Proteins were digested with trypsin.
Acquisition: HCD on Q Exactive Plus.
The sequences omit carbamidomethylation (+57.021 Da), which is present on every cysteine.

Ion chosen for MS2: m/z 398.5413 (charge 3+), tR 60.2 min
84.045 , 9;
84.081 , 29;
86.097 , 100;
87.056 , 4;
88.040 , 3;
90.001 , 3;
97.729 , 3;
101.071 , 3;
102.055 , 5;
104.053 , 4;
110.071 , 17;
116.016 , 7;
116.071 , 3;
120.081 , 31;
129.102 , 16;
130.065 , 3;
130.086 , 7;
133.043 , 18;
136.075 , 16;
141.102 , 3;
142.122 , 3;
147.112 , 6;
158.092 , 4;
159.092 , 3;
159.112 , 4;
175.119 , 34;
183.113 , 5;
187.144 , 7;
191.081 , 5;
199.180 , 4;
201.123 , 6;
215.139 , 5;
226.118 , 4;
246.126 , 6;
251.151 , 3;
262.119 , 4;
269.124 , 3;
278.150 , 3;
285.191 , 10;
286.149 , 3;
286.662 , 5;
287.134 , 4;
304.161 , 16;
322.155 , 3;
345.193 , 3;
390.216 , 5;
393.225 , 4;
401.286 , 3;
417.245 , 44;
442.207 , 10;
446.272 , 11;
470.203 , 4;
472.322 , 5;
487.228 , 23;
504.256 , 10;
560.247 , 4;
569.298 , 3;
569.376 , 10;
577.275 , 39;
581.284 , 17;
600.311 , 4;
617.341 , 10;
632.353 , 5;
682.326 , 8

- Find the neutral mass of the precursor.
  In daltons, 1192.602, from (m/z − 1.00728) × 3.

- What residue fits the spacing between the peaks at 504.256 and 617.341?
  Subtraction gives 113.085, which matches the residue mass of leucine or isoleucine (L/I) (113.084).

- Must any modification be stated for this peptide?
  No modification to report.

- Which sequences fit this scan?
  KNFNICLER [secure, 99%]

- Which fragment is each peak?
  m/z 84.045: imm. E-H2O
m/z 84.081: imm. K-NH3
m/z 86.097: imm. L/I
m/z 87.056: imm. N
m/z 102.055: imm. E
m/z 120.081: imm. F
m/z 133.043: imm. C(cam)
m/z 158.092: y1-NH3+
m/z 175.119: y1+
m/z 226.118: b2-NH3+
m/z 262.119: int. NF
m/z 286.149: y2-H2O+
m/z 287.134: y2-NH3+
m/z 304.161: y2+
m/z 390.216: b3+
m/z 417.245: y3+
m/z 487.228: b4-NH3+
m/z 504.256: b4+
m/z 560.247: y4-NH3+
m/z 577.275: y4+
m/z 600.311: b5-NH3+
m/z 617.341: b5+

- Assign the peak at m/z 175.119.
  m/z 175.119 is identified as y1+, representing the last residue (R), charge 1+.

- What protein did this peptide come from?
  Rabphilin-3A (Rph3a, P47708), residues 497 to 505.

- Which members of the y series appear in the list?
  y1, y2, y3 and y4.